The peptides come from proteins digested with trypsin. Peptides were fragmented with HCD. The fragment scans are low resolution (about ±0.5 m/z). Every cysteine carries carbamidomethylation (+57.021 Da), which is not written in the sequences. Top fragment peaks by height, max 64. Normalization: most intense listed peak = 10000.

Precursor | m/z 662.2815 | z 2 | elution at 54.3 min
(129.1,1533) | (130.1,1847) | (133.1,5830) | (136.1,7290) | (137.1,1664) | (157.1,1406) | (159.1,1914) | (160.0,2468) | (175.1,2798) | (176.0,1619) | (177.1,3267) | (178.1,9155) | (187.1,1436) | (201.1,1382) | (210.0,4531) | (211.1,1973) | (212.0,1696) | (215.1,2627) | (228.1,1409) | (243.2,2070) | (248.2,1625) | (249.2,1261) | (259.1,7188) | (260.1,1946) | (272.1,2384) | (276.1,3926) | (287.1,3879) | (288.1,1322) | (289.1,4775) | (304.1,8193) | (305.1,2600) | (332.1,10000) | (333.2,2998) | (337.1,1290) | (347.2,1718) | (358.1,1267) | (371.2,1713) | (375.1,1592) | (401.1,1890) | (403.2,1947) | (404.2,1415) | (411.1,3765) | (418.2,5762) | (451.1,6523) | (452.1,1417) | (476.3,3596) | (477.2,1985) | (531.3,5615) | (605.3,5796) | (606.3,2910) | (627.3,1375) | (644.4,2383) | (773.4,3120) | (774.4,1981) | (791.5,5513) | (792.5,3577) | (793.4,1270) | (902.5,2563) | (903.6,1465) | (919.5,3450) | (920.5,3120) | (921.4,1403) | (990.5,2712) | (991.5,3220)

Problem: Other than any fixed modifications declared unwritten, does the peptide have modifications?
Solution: Nope.

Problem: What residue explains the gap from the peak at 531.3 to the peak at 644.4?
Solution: Observed difference: 113.1. Matching residue: leucine or isoleucine (L/I). Residue mass: 113.1.

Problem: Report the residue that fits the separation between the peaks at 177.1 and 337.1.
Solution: The two peaks differ by 160.0; this matches cysteine (C) with carbamidomethylation, residue mass 160.0.

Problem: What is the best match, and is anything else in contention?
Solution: CQEILEVDCSA, 99%

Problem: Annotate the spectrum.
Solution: y2 = 177.1 | y3 = 337.1 | y7 = 793.4 | b2 = 289.1 | b3 = 418.2 | b4 = 531.3 | b5 = 644.4 | b6 = 773.4 | b2-17 = 272.1 | b3-17 = 401.1 | b5-17 = 627.3 | a1 = 133.1 | b6 iso1 = 774.4

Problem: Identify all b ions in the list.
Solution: b2, b3, b4, b5 and b6.